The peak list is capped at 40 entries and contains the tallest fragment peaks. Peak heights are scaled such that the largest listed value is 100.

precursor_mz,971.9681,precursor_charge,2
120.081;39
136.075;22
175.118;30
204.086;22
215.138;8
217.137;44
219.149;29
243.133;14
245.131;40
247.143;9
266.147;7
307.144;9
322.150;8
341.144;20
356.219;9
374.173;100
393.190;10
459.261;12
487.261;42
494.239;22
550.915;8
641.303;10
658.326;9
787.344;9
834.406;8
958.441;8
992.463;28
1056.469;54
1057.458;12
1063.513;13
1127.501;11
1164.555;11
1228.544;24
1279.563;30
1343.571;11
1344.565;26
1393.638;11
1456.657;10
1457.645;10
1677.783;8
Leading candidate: MLEILDTAGTEQFTAM(+15.99)R (prob. 99%)
Modified residues: oxidation on M16 | Monoisotopic mass: 1941.9176 Da | Error: +2.1 ppm | Intensity explained: 65% | Neutral mass: 1941.922 Da
Interpreted peaks: [(120.08, "immonium F"), (175.12, "y1"), (215.14, "internal-LE-CO"), (217.14, "a2"), (243.13, "internal-LE"), (245.13, "b2"), (322.15, "y2"), (374.17, "b3"), (393.19, "y3"), (459.26, "a4"), (487.26, "b4"), (494.24, "y4"), (641.30, "y5"), (834.41, "y7-CH4SO"), (1056.47, "y9"), (1063.51, "y10-CH4SO"), (1127.50, "y10"), (1164.56, "y11-CH4SO"), (1228.54, "y11"), (1343.57, "y12"), (1456.66, "y13")]

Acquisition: The biological source of the sample is Homo sapiens. Recorded for this sample: material: colorectal tissue, microdissected cells (FFPE); clinical group: normal mucosa. Note that fragmentation was by HCD.